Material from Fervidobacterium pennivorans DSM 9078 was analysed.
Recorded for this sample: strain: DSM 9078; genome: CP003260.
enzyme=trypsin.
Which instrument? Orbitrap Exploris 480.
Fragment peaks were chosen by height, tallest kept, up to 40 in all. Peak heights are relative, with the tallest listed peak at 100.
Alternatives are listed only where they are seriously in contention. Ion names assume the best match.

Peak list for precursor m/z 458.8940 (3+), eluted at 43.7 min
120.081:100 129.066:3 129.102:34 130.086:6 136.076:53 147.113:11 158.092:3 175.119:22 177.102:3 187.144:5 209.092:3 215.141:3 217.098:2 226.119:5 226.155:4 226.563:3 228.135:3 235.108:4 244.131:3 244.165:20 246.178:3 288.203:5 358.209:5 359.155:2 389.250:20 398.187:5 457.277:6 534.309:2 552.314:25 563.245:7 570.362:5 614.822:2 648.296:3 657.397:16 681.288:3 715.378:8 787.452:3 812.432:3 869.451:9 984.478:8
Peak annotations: 175.119 -> y1 | 288.203 -> y2 | 389.250 -> y3 | 552.314 -> y4 | 715.378 -> y5 | 812.432 -> y6 | 869.451 -> y7 | 984.478 -> y8 | 563.245 -> b5 | 158.092 -> y1-NH3 | 235.108 -> a2 | 187.144 -> internal TL-CO | 215.141 -> internal TL | 244.131 -> internal DK | 359.155 -> internal DKD | 120.081 -> imm(F) | 136.076 -> imm(Y)
Proposed peptide: FDKDGPYYTLR
Probability: 99%
Modifications: none
Elemental formula: C64H91N15O19
Calculated mass: 1373.6616 Da
Precursor mass error: -1.0 ppm
Explained intensity: 65%
From protein: Ribosome-associated protein Y (PSrp-1) (Ferpe_0644, H9UB80)
Neutral mass: 1373.660 Da
Stretches of unproven order: F1-K3